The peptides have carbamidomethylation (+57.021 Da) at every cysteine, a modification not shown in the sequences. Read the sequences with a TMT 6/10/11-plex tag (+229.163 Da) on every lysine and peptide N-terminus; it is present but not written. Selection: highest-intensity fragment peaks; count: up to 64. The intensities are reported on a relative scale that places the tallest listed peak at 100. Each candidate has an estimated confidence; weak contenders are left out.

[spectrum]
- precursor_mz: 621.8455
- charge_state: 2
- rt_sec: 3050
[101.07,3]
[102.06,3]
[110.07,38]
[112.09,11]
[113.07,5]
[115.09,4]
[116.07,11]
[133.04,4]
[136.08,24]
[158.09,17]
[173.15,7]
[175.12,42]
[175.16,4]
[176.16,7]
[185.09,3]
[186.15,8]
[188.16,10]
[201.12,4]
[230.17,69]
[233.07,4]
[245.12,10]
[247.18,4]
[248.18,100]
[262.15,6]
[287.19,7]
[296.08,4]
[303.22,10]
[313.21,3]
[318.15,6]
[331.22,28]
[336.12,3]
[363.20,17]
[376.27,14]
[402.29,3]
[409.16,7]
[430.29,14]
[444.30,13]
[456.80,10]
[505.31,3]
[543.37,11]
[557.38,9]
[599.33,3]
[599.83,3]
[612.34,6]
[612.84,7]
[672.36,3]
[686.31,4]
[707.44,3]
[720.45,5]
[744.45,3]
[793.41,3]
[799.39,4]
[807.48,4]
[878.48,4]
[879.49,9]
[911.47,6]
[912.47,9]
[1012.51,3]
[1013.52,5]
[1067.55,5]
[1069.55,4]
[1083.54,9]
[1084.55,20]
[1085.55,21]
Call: TIIYSSSSR
ID confidence: confident, 99%
Theoretical neutral mass: 1241.6819 Da
Mass error: -4.3 ppm
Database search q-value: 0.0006
Precursor neutral mass: 1241.676 Da
Fragment annotation:
112.09	imm. R-17
136.08	imm. Y
158.09	y1-17
175.12	y1
230.17	intact tag
245.12	y2-17
262.15	y2
303.22	a1
331.22	b1
444.30	b2
557.38	b3
612.84	precursor-18^2
686.31	y6
720.45	b4
799.39	y7
807.48	b5
912.47	y8

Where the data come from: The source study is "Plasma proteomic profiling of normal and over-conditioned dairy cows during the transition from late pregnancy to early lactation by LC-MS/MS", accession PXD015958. This one is from Bos taurus. The study asks how the plasma proteome of dairy cows changes during the transition from late pregnancy to early lactation, and whether it differs between over-conditioned (high body condition score) and normal cows. Plasma from 5 cows per group at days -49, +7 and +21 relative to calving was measured by TMT 10plex quantitative proteomics, with a pooled internal standard in each plex. Sample details: strain: Holstein; material: blood plasma. The proteins were cleaved with trypsin. MS instrument: Q Exactive Plus.